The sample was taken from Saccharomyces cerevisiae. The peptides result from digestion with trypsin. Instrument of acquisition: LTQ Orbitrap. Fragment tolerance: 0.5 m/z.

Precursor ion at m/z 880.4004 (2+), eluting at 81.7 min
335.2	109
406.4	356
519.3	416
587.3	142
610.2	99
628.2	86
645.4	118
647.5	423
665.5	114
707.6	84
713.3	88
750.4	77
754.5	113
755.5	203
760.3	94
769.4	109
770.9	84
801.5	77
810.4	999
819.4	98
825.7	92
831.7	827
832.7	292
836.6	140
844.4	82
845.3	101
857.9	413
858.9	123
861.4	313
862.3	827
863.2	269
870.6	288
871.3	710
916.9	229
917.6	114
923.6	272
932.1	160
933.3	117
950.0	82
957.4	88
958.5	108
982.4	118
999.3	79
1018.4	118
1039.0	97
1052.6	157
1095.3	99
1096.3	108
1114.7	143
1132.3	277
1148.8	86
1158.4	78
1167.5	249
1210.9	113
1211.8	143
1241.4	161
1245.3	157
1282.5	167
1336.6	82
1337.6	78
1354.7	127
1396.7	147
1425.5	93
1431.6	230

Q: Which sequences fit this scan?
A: YSLNDDEIYQLAC[+57.0215]R, probability 0.99

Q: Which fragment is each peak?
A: 335.2 y2; 406.4 y3; 519.3 y4; 647.5 y5; 755.5 y12(2+); 810.4 y6; 819.4 b7-H2O; 871.3 parent-H2O(2+); 923.6 y7; 1052.6 y8; 1167.5 y9; 1241.4 b10; 1282.5 y10; 1336.6 b11-H2O; 1354.7 b11; 1396.7 y11; 1425.5 b12

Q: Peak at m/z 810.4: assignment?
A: That peak, m/z 810.4, is y6: the last 6 residues (YQLACR), charge 1+.

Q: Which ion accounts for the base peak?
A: The identity of the m/z 810.4 peak is y6: the last 6 residues (YQLACR), charge 1+.

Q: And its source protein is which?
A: Peptide-N(4)-(N-acetyl-beta-glucosaminyl)asparagine amidase (PNG1, Q02890), residues 302 to 315.

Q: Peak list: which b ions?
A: b10, b11 and b12.